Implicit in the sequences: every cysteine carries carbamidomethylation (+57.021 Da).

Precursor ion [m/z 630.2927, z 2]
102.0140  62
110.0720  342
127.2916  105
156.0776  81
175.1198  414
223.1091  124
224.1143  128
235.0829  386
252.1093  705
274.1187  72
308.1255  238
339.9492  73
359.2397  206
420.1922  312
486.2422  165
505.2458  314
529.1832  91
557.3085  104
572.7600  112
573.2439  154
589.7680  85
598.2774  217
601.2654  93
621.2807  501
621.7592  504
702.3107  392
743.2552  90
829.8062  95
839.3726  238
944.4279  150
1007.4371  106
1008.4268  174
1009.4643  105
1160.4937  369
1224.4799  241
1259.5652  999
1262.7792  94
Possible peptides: {"SYGLHTDSSHR": "very strong, 99%"}
Mods: none
Precursor mass error: +1.4 ppm
Backbone bonds with an ion: 7 of 10
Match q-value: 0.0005
Protein match: Phenylalanine--tRNA ligase beta subunit (pheT, Q9I0A4)
Position in protein: 348-358
Neutral mass: 1258.571 Da
Residues the ladder does not order: S1-Y2, S8-H10
Fragment annotation: 175.1198 [y1] | 486.2422 [y4] | 601.2654 [y5] | 702.3107 [y6] | 839.3726 [y7] | 420.1922 [y7^2+] | 1009.4643 [y9] | 505.2458 [y9^2+] | 308.1255 [b3] | 223.1091 [a2] | 621.2807 [prec-H2O^2+] | 110.0720 [Imm-H]

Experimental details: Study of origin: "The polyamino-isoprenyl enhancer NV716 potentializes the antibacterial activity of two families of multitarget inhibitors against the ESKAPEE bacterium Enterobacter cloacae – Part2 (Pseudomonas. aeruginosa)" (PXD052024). Sample species: Pseudomonas aeruginosa BWHPSA046. The sample: strain: PAO1; material: total cell lysate; extract: streptavidin enrichment of desthiobiotin-clicked proteins. The peptides result from digestion with trypsin. Mass spectrometer: Q Exactive Plus. Peaks come from MaxQuant's processed lists, in which most multiply charged fragments are given as 1+.